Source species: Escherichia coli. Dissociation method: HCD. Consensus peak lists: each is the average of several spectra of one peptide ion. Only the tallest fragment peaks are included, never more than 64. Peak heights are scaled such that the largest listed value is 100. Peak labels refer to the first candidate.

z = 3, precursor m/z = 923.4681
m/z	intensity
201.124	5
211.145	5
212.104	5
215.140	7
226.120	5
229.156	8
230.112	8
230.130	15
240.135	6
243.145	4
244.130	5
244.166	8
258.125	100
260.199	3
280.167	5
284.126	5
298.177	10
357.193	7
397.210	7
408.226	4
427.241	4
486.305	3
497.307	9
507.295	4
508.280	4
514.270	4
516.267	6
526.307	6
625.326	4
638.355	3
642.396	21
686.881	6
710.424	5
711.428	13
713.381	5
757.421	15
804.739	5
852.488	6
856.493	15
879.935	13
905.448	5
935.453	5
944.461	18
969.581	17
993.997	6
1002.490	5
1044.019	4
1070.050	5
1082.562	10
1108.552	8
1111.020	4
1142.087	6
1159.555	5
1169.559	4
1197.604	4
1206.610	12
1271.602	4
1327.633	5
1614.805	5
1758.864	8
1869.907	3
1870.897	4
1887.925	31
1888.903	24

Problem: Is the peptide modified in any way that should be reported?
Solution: Yes. Present: glutathionylation on C11.

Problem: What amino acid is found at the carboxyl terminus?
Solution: Lysine [K].

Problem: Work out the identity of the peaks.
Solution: 244.166 -> y2 +PK, 486.305 -> y4 +NK, 642.396 -> y6 +GV, 757.421 -> y7 +D, 856.493 -> y8 +V, 969.581 -> y9 +L, 1887.925 -> y14, 944.461 -> y14++, 993.997 -> y15++ +V, 1108.552 -> y17++ +TQ, 1206.610 -> y19++ +PV, 804.739 -> y19+++, 258.125 -> b2 +AW, 357.193 -> b3 +V, 1869.907 -> y14-H2O, 1870.897 -> y14-NH3, 935.453 -> y14-H2O++, 1197.604 -> y19-H2O++, 230.130 -> a2, 201.124 -> int VT, 212.104 -> int PN, 230.112 -> int TQ, 243.145 -> int NK, 280.167 -> int PVT-H2O, 298.177 -> int PVT, 1888.903 -> y14 isotope

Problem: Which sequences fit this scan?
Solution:
1. AWVPVTQVPNC[Glutathione]WLLVDGVNKPK	confident